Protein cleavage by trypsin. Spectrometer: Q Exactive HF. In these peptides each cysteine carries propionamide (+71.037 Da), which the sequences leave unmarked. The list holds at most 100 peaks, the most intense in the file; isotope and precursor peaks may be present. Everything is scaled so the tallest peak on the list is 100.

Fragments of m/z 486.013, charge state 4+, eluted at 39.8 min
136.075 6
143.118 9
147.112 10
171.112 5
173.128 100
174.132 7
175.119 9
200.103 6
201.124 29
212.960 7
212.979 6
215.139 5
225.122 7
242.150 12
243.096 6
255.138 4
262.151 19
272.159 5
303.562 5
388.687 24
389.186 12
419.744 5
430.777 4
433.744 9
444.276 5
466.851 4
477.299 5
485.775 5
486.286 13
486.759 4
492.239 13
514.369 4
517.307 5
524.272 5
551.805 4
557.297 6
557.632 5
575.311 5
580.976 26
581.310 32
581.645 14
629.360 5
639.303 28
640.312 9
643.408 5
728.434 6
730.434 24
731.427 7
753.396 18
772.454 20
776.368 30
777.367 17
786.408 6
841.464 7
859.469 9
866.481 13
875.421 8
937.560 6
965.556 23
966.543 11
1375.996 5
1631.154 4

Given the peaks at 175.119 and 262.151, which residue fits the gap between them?
Difference 87.032, in line with serine (S) (residue mass 87.032).

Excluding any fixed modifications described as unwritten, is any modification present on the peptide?
No.

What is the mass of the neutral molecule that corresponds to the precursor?
1940.023 Da, where the mass equals 4 times (m/z − 1.00728).

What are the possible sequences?
1) SIAVTRPNNLVHFTESR	secure

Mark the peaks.
175.119: y1+
262.151: y2+
492.239: y4+
639.303: y5+
776.368: y6+
388.687: y6++
875.421: y7+
524.272: y13+++
557.297: y14+++
580.976: y15+++
201.124: b2+
272.159: b3+
173.128: a2+
143.118: int(AV-CO)
171.112: int(AV)
174.132: a2+ isotope
389.186: y6++ isotope
557.632: y14+++ isotope
581.310: y15+++ isotope
581.645: y15+++ 2nd isotope
777.367: y6+ isotope

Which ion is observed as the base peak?
m/z 173.128: a2+, the first 2 residues (SI), charge 1+, minus CO.

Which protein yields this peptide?
Ubiquitin protein ligase E3 component n-recognin 4 (UBR4, A0AAA9TU63), residues 2644 to 2660.

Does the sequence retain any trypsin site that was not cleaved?
It has none.